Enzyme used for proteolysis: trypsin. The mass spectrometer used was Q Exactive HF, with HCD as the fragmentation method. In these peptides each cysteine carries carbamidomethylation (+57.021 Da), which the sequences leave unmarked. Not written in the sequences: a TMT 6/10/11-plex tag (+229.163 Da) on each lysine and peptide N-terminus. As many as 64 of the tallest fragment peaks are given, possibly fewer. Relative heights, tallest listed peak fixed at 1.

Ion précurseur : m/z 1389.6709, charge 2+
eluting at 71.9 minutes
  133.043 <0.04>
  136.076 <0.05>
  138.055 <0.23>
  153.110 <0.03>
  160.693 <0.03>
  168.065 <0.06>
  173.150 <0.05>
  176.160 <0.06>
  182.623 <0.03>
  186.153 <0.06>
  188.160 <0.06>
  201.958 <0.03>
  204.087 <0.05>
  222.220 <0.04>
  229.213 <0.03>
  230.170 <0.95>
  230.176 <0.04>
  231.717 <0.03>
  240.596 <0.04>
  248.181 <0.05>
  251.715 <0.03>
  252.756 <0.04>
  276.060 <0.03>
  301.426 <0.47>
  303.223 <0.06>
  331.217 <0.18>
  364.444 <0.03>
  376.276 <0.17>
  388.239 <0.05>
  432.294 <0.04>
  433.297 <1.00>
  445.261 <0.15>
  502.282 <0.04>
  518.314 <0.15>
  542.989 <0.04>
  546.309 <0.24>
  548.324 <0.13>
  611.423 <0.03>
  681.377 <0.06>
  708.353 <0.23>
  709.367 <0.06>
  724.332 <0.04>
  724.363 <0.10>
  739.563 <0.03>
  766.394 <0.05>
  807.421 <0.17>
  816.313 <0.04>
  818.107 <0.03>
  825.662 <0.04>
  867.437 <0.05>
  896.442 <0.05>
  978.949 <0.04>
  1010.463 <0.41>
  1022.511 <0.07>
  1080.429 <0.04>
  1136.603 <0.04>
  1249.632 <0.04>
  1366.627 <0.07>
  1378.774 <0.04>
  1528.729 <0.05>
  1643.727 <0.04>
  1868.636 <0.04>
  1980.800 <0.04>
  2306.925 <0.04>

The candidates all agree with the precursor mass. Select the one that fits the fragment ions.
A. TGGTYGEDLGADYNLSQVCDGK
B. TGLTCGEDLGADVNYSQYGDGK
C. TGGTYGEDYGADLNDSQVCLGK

A, namely TGGTYGEDLGADYNLSQVCDGK. Counting the matched b and y ions gives 16 for A, 5 for B and 11 for C.

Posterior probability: 99%
Identified fragments: immonium C(cam) (133.04), immonium Y (136.08), intact tag (230.17), a1 (303.22), b1 (331.22), y1 (376.28), b2 (388.24), y2 (433.30), b3 (445.26), a4 (518.31), b4 (546.31), y3 (548.32), a5 (681.38), y4 (708.35), b5 (709.37), b6 (766.39), y5 (807.42), b8 (1010.46), y7 (1022.51), y9 (1249.63), b12 (1366.63), b14 (1643.73)